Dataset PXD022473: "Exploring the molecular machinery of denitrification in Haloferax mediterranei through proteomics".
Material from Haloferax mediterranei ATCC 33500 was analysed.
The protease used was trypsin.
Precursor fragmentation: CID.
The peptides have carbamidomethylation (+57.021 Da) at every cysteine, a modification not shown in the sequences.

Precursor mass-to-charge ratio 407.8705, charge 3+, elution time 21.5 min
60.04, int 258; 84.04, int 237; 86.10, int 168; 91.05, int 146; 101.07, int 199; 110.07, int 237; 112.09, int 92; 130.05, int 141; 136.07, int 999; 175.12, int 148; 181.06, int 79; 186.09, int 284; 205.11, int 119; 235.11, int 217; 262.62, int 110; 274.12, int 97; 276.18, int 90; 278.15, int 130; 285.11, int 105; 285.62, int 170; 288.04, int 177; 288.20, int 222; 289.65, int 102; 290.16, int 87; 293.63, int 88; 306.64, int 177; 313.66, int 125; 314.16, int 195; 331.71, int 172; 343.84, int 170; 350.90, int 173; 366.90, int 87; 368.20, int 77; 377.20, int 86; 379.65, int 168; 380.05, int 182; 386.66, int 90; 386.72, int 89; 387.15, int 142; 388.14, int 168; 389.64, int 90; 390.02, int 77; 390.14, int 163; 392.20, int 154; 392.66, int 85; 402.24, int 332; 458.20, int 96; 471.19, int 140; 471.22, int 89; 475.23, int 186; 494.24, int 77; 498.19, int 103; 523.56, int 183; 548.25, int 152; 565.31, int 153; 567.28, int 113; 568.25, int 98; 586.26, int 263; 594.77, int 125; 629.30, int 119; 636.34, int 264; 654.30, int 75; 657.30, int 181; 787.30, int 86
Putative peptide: DRDAQAYNIR, near certain
Error: -0.1 ppm
Cleavages seen: 7 of 9
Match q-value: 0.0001
Order not shown by the fragments: D1-D3
Annotated peaks: Q-NH3 immonium 84.04; L/I immonium 86.10; Q immonium 101.07; R-NH3 immonium 112.09; Y immonium 136.07; y1 175.12; b5-NH3(2+) 285.11; y2 288.20; b5(2+) 293.63; b3 387.15; y3 402.24; b4 458.20; int(RDAQ) 471.22; y4 565.31; b5-H2O 568.25; b5 586.26; y5 636.34; b6 657.30